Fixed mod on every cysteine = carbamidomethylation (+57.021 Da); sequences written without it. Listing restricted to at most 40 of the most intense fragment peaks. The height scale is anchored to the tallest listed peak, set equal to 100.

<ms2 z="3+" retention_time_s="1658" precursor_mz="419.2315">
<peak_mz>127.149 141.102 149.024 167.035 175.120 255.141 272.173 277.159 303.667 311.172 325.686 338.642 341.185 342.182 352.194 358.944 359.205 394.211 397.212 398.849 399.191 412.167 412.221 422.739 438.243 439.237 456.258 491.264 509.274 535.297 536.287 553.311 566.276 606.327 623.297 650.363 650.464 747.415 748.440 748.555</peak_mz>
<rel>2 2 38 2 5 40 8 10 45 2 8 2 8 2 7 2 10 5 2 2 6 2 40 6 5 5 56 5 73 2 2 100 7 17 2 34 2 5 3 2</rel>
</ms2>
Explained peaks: 175.120: y1, 359.205: y3, 456.258: y4, 553.311: y5, 277.159: y5 2+, 650.363: y6, 325.686: y6 2+, 747.415: y7, 422.739: y8 2+, 341.185: b4, 412.221: b5, 509.274: b6, 606.327: b7, 342.182: y3-NH3, 438.243: y4-H2O, 535.297: y5-H2O, 536.287: y5-NH3, 394.211: b5-H2O, 491.264: b6-H2O, 141.102: a2
Top candidate: APTAAPPPPPPSR - 98%
PTMs: none
Precursor error: +0.5 ppm
Matched intensity: 69%
Measured neutral mass: 1254.673 Da
Order not shown by the fragments: A1-A4, P11-S12

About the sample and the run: The analysed material came from Homo sapiens. The proteins were cleaved with trypsin. Acquired with HCD fragmentation.